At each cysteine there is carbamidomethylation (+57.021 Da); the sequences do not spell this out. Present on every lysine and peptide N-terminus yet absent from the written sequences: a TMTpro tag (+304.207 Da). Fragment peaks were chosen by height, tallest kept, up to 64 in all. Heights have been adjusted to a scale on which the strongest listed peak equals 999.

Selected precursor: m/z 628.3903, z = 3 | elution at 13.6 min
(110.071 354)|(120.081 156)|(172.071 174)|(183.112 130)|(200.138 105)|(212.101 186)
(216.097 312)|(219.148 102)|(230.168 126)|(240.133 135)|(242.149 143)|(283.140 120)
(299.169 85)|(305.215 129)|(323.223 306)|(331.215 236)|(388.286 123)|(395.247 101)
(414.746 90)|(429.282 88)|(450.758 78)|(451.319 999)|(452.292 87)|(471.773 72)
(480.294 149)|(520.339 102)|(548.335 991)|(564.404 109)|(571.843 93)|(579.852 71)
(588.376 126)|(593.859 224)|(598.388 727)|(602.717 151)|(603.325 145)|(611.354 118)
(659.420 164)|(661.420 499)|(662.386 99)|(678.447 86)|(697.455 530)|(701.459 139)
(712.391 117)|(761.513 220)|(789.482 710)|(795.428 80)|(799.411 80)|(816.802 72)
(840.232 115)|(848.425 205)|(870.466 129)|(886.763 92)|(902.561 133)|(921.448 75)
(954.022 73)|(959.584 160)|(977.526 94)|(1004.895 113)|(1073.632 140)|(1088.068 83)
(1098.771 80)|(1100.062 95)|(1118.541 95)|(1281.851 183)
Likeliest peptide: SGVLQLGNIVFK
Confidence in the match: 99%
Mass error: -2.5 ppm; Bonds covered: 9 of 11; Taxon: Homo sapiens; Precursor neutral mass: 1882.149 Da; Peptide ends: one end was not made by the enzyme; Residues the ladder does not order: S1-V3
Labelled peaks:
451.319 y1
598.388 y2
697.455 y3
548.335 b3
661.420 b4
789.482 b5
902.561 b6
959.584 b7
1073.632 b8
520.339 a3
172.071 internal GN
242.149 internal LQ
299.169 internal QLG
120.081 Imm-F
305.215 whole tag

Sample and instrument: Source species: Homo sapiens. The sample: run type: fraction series; material: spinal cord tissue; extract: high-pH reversed-phase peptide fraction; fraction: 43. Proteolytic enzyme: trypsin. Acquired on Orbitrap Astral with HCD.